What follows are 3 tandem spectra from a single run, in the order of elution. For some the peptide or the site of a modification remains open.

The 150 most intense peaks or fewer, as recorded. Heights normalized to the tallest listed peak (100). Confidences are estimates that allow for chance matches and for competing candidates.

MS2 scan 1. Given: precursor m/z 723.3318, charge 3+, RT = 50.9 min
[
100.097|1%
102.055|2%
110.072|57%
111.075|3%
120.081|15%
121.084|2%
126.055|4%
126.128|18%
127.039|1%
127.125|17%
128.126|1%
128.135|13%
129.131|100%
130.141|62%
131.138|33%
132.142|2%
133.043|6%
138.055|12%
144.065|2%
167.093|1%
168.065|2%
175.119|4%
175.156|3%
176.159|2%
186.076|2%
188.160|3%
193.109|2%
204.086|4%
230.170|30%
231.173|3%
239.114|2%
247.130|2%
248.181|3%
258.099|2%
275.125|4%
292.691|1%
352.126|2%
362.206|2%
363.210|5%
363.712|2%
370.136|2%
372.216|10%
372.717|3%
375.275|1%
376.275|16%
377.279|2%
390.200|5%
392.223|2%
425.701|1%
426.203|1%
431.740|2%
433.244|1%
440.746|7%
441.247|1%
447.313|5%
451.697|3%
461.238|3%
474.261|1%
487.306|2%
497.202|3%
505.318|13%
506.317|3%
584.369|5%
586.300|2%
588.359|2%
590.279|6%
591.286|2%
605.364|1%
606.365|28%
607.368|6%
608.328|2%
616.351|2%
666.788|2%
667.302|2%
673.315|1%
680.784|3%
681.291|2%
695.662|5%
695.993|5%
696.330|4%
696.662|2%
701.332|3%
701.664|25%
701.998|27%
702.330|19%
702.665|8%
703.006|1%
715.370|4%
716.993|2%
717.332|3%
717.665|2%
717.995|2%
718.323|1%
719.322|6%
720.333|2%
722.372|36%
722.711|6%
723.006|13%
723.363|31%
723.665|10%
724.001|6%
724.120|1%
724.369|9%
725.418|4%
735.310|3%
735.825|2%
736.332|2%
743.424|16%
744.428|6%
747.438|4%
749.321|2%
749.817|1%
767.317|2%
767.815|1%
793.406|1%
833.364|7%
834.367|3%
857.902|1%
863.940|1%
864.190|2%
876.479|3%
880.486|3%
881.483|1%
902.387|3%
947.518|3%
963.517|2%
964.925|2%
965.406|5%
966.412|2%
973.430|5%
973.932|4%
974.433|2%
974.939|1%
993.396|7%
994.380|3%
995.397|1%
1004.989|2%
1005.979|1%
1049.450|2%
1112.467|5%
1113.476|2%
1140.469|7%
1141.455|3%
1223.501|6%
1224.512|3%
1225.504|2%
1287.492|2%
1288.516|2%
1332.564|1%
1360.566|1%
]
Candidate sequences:
1) [+229.1629]-C[+57.0215]AEENC[+57.0215]FM[+15.9949]HHTEK[+229.1629] at M+1 (0.99)
Explained intensity: 69%
Source protein: Complement C3 (C3, Q2UVX4)
Species: Bos taurus
Stretches of unproven order: none
Assigned peaks: 129.13 (reporter); 130.14 (reporter); 110.07 (H immonium); 131.14 (reporter); 230.17 (whole tag); 606.37 (y3); 702.00 (precursor-CH4SO^3 13C); 701.66 (precursor-CH4SO^3); 702.33 (precursor-CH4SO^3 13C2); 126.13 (reporter); 127.13 (reporter); 376.28 (y1); 743.42 (y4); 120.08 (F immonium); 128.14 (reporter); 505.32 (y2); 372.22 (y4^2); 702.67 (precursor-CH4SO^3 13C3); 993.40 (b6); 1140.47 (b7); 833.36 (b5); 440.75 (y5^2); 607.37 (y3 13C); 719.32 (b4); 1223.50 (b8-CH4SO); 133.04 (C(cam) immonium); 590.28 (b3); 744.43 (y4 13C); 390.20 (b1); 363.21 (y4-H2O^2); 1112.47 (a7); 965.41 (a6); 275.13 (int(HH)); 725.42 (y4-H2O); 1224.51 (b8-CH4SO 13C); 461.24 (b2); 372.72 (y4^2 13C); 111.08 (H immonium 13C); 834.37 (b5 13C); 231.17 (whole tag 13C); 506.32 (y2 13C); 717.33 (precursor-H2O^3 13C); 880.49 (y5); 1113.48 (a7 13C); 1287.49 (b8); 716.99 (precursor-H2O^3); 363.71 (y4-H2O^2 13C); 247.13 (int(HH-CO)); 591.29 (b3 13C); 377.28 (y1 13C); 431.74 (y5-H2O^2); 717.67 (precursor-H2O^3 13C2); 362.21 (a1); 963.52 (y6-CH4SO); 239.11 (int(HT)); 132.14 (reporter 13C); 718.00 (precursor-H2O^3 13C3); 487.31 (y2-H2O); 588.36 (y3-H2O); 102.06 (E immonium); 121.08 (F immonium 13C); 966.41 (a6 13C); 441.25 (y5^2 13C); 1360.57 (b9-CH4SO); 128.13 (reporter); 433.24 (a2); 881.48 (y5 13C)

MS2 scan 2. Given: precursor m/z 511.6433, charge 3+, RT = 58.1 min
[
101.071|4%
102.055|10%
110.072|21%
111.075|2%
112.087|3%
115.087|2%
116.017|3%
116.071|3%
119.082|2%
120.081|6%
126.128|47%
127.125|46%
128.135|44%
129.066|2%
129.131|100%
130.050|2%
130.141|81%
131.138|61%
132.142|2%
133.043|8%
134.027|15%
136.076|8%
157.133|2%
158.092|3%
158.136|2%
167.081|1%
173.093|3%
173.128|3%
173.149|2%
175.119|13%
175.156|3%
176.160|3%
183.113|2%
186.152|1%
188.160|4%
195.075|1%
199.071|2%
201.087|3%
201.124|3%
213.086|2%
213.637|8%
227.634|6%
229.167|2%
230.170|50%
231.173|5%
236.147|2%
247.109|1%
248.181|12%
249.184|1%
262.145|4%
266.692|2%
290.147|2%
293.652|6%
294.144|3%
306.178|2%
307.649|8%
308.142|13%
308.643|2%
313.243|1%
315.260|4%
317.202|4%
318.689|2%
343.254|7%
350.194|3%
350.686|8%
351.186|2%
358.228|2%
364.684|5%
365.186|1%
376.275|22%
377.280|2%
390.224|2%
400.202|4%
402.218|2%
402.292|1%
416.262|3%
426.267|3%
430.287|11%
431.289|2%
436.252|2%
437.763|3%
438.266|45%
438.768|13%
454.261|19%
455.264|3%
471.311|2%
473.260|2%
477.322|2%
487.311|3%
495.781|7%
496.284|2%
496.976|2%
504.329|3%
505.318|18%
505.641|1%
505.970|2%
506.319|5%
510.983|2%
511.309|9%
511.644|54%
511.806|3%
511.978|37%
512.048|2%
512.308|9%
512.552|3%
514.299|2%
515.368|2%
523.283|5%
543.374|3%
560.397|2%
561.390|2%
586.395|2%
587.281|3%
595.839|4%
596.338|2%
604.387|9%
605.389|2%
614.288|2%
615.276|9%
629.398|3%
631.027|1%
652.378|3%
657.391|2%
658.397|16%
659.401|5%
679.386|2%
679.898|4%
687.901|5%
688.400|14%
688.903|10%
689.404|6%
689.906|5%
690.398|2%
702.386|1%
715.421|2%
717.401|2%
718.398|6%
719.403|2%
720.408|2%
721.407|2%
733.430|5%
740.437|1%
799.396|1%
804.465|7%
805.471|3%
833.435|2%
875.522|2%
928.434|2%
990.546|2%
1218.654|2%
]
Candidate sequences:
1) [+229.1629]-LSIN[+0.9840]TQNK[+229.1629]R (0.98)
Explained intensity: 59%
Source protein: Complement C3 (C3, Q2UVX4)
Species: Bos taurus
Stretches of unproven order: T5-N7
Assigned peaks: 129.13 (reporter); 130.14 (reporter); 131.14 (reporter); 511.64 (precursor^3); 230.17 (whole tag); 126.13 (reporter); 127.13 (reporter); 438.27 (y5^2); 128.14 (reporter); 511.98 (precursor^3 13C); 658.40 (b4); 438.77 (y5^2 13C); 175.12 (y1); 430.29 (b2); 512.31 (precursor^3 13C2); 343.25 (b1); 495.78 (y6^2); 231.17 (whole tag 13C); 659.40 (b4 13C); 315.26 (a1); 595.84 (y8^2); 101.07 (Q immonium); 543.37 (b3); 158.09 (y1-NH3); 629.40 (y3-NH3); 112.09 (R-NH3 immonium); 596.34 (y8^2 13C); 266.69 (y2^2); 505.97 (precursor-NH3^3); 496.28 (y6^2 13C); 431.29 (b2 13C); 875.52 (y5); 990.55 (y6); 132.14 (reporter 13C); 402.29 (a2); 505.64 (precursor-H2O^3)

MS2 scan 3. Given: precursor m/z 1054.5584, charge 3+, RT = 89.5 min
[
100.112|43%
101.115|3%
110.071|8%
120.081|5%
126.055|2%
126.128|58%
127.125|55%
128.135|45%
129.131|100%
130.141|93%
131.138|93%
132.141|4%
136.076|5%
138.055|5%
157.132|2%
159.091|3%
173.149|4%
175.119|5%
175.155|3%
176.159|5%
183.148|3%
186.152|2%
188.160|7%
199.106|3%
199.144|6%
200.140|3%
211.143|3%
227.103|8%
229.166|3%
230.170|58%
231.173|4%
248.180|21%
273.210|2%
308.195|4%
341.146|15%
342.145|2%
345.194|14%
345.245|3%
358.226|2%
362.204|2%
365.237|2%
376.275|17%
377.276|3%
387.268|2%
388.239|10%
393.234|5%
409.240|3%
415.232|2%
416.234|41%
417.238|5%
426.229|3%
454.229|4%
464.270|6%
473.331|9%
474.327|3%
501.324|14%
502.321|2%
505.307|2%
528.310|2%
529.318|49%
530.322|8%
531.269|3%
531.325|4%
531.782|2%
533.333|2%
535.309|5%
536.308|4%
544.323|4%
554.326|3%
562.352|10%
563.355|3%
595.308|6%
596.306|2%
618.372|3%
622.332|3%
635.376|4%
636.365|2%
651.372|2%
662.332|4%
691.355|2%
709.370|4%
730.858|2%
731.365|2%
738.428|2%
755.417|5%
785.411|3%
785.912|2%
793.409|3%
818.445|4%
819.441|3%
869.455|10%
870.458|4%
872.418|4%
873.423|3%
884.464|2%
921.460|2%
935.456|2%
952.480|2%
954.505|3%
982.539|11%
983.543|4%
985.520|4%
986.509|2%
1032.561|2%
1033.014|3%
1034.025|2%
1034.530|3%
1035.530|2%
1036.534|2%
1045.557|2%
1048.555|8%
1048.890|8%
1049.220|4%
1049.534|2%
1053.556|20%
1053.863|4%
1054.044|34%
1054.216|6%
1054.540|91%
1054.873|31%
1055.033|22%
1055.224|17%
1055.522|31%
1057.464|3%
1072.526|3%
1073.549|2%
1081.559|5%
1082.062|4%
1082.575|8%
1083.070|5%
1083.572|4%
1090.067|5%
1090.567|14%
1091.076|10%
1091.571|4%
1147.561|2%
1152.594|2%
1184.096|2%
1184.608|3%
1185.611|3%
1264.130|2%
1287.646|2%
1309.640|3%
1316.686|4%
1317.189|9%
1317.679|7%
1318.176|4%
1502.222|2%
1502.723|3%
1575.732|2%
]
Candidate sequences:
1) [+229.1629]-DAIPENLP[+15.9949]PLTADFAEDK[+229.1629]DVC[+57.0215]K[+229.1629] (0.35)
2) [+229.1629]-DAIPENLPP[+15.9949]LTADFAEDK[+229.1629]DVC[+57.0215]K[+229.1629] (0.35)
3) none of these (0.30)
The fragments leave the site open.
Assigned peaks, taking the likeliest candidate: 129.13 (reporter); 130.14 (reporter); 131.14 (reporter); 126.13 (reporter); 230.17 (whole tag); 127.13 (reporter); 529.32 (b3); 128.14 (reporter); 416.23 (b2); 376.28 (y1); 341.15 (int(PEN)); 1090.57 (y15^2); 345.19 (b1); 501.32 (a3); 982.54 (b7); 869.46 (b6); 1091.08 (y15^2 13C); 388.24 (a2); 1317.19 (y19^2); 1048.56 (precursor-H2O^3); 530.32 (b3 13C); 1048.89 (precursor-H2O^3 13C); 1081.56 (y15-H2O^2); 120.08 (F immonium); 417.24 (b2 13C); 755.42 (b5); 231.17 (whole tag 13C); 635.38 (y3); 1049.22 (precursor-H2O^3 13C2); 1082.06 (y15-H2O^2 13C); 454.23 (int(IPEN)); 870.46 (b6 13C); 983.54 (b7 13C); 1091.57 (y15^2 13C2); 985.52 (y13^2); 531.33 (b3 13C2); 132.14 (reporter 13C); 554.33 (y5^2); 785.41 (y9^2); 377.28 (y1 13C); 342.15 (int(PEN) 13C); 785.91 (y9^2 13C); 1264.13 (b19^2)

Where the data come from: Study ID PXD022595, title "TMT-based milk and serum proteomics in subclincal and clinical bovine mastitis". organism=Bos taurus. Sample conditions: material: serum. Proteolysis was carried out with trypsin. Instrument used: Q Exactive.